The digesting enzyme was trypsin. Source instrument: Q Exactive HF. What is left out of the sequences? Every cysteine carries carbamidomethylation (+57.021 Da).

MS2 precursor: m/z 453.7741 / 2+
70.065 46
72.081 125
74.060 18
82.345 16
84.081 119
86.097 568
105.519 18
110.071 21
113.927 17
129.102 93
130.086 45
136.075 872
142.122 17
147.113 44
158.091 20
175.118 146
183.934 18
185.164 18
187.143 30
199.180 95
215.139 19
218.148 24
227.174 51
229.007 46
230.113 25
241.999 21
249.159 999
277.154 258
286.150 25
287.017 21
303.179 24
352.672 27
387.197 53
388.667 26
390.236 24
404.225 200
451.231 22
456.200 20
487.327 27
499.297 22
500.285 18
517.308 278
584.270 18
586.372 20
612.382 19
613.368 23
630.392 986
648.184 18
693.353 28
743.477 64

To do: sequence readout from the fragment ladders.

Precursor m/z 453.7741, charge 2+, neutral mass 905.534 Da.

y series from the C-terminal end, starting value H2O + H+ (19.018):
y1 175.118: +156.100 = R
y2 303.179: +128.061 = Q
y3 404.225: +101.046 = T
y4 517.308: +113.083 = L/I
y5 630.392: +113.084 = L/I
y6 743.477: +113.085 = L/I
Beyond the last y ion, up to the whole peptide (MH+): 163.06 = Y

In the b series, reading runs from the N-terminus and begins at a proton (1.007):
b2 277.154: +276.147 = a gap that fits L/I + Y (order open)
b3 390.236: +113.082 = L/I

Matched peptide: YILLTQR. Calculated mass: 905.533 Da. The masses do not tell L from I, so that choice is not read from the ladders.

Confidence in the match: 0.99
What each peak is: 74.060 -> T immonium | 86.097 -> L/I immonium | 136.075 -> Y immonium | 158.091 -> y1-NH3 | 175.118 -> y1 | 187.143 -> int. LT-CO | 199.180 -> int. IL-CO | 215.139 -> int. LT | 227.174 -> int. IL | 230.113 -> int. TQ | 249.159 -> a2 | 277.154 -> b2 | 286.150 -> y2-NH3 | 303.179 -> y2 | 387.197 -> y3-NH3 | 390.236 -> b3 | 404.225 -> y3 | 499.297 -> y4-H2O | 500.285 -> y4-NH3 | 517.308 -> y4 | 612.382 -> y5-H2O | 613.368 -> y5-NH3 | 630.392 -> y5 | 743.477 -> y6